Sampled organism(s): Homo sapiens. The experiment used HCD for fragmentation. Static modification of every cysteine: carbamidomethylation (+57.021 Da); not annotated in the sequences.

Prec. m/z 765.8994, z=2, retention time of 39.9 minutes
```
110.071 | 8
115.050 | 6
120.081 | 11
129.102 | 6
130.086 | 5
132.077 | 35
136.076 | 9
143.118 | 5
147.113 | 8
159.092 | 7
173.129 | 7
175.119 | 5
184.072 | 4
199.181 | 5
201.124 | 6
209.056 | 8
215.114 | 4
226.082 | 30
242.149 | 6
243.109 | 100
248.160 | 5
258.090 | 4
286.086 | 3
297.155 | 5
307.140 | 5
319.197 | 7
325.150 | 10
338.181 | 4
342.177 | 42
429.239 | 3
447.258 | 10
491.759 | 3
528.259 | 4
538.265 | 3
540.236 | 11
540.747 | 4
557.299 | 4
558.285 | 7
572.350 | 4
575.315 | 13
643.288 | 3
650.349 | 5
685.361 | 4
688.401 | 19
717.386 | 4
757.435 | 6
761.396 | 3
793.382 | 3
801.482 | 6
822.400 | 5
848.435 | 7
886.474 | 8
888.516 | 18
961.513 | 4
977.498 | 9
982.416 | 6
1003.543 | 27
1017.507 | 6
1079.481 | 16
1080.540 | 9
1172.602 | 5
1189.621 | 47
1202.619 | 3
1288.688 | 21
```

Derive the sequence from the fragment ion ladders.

The precursor at m/z 765.8994, charge 2+, has a neutral mass of 1529.784 Da.

y ions read from the C-terminal end; the starting point is water plus a proton (19.018):
y1 147.113: +128.095 = K
y2 248.160: +101.047 = T
y3 319.197: +71.037 = A
y4 447.258: +128.061 = Q
y5 575.315: +128.057 = Q
y6 688.401: +113.086 = L/I
y7 801.482: +113.081 = L/I
y8 888.516: +87.034 = S
y9 1003.543: +115.027 = D
y10 1189.621: +186.078 = W
y11 1288.688: +99.067 = V
From the final y ion to the full peptide (MH+): 242.10 = a gap that fits N + Q (order open)

In the b series, reading runs from the N-terminus and begins at a proton (1.007):
b2 243.109: +242.102 = a gap that fits N + Q (order open)
b3 342.177: +99.068 = V
b4 528.259: +186.082 = W
b5 643.288: +115.029 = D

These singly charged ions give only part of the sequence: {242.102}VWDSLLQQATK. Read L as L or I.

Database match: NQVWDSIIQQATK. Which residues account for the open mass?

242.102 Da is NQ, whose residues add up to 242.102.
Whole peptide: calculated 1529.784 Da, measured 1529.784.

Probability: 99%
Explained peaks: 243.109 [b2], 1189.621 [y10], 342.177 [b3], 226.082 [b2-NH3], 1003.543 [y9], 1288.688 [y11], 688.401 [y6], 888.516 [y8], 575.315 [y5], 447.258 [y4], 325.150 [b3-NH3], 147.113 [y1], 159.092 [imm(W)], 319.197 [y3], 173.129 [int SI-CO], 558.285 [y5-NH3], 201.124 [int SI], 801.482 [y7], 129.102 [y1-H2O], 242.149 [int IQ], 248.160 [y2], 130.086 [y1-NH3], 1172.602 [y10-NH3], 557.299 [y5-H2O], 528.259 [b4], 215.114 [a2], 643.288 [b5]